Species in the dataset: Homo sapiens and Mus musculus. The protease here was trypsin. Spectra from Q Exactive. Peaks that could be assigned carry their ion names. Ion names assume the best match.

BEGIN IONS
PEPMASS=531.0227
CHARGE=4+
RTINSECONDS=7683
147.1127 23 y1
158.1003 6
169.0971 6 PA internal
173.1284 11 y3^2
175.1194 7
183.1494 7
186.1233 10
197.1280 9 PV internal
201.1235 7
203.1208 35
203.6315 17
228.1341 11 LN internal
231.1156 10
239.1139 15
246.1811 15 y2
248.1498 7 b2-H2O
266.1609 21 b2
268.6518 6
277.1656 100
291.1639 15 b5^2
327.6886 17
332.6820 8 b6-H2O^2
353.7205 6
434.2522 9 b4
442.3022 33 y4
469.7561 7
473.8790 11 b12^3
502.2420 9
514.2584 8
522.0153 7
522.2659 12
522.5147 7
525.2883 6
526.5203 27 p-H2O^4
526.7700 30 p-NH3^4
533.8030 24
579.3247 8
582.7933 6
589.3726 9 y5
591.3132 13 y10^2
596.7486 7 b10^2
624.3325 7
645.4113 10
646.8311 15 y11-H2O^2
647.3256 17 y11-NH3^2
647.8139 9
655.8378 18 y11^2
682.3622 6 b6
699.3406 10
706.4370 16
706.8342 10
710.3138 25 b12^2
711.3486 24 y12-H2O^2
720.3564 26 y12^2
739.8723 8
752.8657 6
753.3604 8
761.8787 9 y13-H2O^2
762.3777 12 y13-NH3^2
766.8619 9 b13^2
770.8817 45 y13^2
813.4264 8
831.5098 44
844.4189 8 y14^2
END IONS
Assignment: HKPAFTEEDVLNIFPVVK plus a calcium ion in place of two protons (+37.947 Da), site not determined (high, 90%)
Precursor neutral mass: 2120.062 Da